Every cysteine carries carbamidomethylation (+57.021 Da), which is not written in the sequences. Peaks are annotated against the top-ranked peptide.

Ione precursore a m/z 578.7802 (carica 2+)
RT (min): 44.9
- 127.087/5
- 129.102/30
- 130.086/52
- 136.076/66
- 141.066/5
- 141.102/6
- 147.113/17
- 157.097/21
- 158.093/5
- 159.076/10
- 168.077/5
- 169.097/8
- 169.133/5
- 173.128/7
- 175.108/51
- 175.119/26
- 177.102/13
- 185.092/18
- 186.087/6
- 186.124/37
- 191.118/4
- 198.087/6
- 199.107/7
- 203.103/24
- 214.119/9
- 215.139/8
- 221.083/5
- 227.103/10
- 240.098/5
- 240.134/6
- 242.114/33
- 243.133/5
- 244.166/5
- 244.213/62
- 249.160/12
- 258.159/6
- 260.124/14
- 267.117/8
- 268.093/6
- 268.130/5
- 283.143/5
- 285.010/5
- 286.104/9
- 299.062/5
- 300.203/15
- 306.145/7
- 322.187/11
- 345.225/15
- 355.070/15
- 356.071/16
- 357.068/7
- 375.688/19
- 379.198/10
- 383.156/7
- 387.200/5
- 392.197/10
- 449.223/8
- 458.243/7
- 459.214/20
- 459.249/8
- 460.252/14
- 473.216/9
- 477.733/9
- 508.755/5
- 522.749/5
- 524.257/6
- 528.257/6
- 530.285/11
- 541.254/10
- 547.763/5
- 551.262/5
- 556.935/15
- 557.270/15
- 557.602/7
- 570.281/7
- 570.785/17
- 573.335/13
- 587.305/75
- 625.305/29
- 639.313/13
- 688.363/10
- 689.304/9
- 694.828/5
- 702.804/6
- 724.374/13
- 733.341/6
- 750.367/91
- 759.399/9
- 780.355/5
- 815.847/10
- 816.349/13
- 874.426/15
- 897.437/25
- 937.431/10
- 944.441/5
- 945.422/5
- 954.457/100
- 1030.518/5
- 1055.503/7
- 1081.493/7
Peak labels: 175.119 y1; 322.187 y2; 459.249 y3; 530.285 y4; 587.305 y5; 750.367 y6; 375.688 y6²⁺; 897.437 y7; 449.223 y7²⁺; 954.457 y8; 477.733 y8²⁺; 1055.503 y9; 528.257 y9²⁺; 203.103 b2; 260.124 b3; 158.093 y1-NH3; 570.281 y5-NH3; 733.341 y6-NH3; 937.431 y8-NH3; 185.092 b2-H2O; 242.114 b3-H2O; 175.108 a2; 141.066 internal-TG-H2O; 159.076 internal-TG; 306.145 internal-TGF; 136.076 imm. Y
Match: TTGFYGAHFR
ID confidence: 99%
Elemental formula: C54H73N15O14 | Calculated mass: 1155.5461 Da | Precursor error: -0.3 ppm | Intensity explained: 44% | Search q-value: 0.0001 | Source protein: Uncharacterized protein (EHI_011550, C4M9J1) | Residues: 315-324 | Species: Entamoeba histolytica | Precursor neutral mass: 1155.546 Da | Residues whose order the peaks leave open: none

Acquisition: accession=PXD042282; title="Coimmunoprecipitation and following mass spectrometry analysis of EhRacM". Sample species: Entamoeba histolytica HM-1:IMSS. Sample conditions: strain: HM-1:IMSS; material: trophozoites; genotype: empty vector (pEhEx-HA mock); treatment: DSP crosslinking; medium: BIS medium; extract: anti-HA co-immunoprecipitation eluate. Protease: trypsin. Instrument of acquisition: Orbitrap Fusion Lumos.